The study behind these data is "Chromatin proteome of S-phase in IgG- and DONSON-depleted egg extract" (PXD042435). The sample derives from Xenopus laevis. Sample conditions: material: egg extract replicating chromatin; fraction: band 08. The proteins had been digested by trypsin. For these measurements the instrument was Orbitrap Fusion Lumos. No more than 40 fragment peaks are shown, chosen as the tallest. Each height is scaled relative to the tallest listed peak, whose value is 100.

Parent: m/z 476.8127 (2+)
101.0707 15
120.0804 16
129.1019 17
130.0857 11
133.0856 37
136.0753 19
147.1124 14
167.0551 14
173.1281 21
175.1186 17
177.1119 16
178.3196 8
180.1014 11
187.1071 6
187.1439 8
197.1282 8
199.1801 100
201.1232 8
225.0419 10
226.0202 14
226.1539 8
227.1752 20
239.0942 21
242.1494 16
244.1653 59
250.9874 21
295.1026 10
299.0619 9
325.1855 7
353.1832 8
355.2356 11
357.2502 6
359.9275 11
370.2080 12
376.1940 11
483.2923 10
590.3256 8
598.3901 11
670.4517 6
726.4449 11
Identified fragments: 147.1124 [y1] | 244.1653 [y2] | 357.2502 [y3] | 598.3901 [y6] | 726.4449 [y7] | 227.1752 [b2] | 355.2356 [b3] | 483.2923 [b5] | 129.1019 [y1-H2O] | 130.0857 [y1-NH3] | 226.1539 [y2-H2O] | 199.1801 [a2] | 242.1494 [internal AGL] | 370.2080 [internal IQAG] | 101.0707 [imm. Q]
Ranking: {"IIQAGLIPK": "99%"}
Modifications: none; Monoisotopic mass: 951.6117 Da; Mass error: -0.9 ppm; Cleavages seen: 6 of 8; From protein: Importin subunit alpha (kpna2.L, Q7ZYI0); Organism: Xenopus laevis; Observed mass: 951.611 Da; Order taken from the database: A4-G5